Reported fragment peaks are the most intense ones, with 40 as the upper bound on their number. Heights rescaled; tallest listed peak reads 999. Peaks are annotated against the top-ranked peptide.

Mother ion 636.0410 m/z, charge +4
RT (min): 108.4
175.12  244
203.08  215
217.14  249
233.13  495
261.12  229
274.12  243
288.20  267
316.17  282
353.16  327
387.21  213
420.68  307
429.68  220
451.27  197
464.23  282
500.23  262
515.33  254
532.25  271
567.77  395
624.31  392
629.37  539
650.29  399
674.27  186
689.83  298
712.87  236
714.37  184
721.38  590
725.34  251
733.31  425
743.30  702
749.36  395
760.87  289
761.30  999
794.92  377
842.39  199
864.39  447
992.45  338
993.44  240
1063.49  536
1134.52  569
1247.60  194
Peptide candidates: not identified

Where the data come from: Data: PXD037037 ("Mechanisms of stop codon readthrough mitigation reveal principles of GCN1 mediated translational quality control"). The study covers Caenorhabditis elegans and Homo sapiens. Proteolysis: trypsin. Instrument used: Q Exactive HF. Fragmentation used: HCD.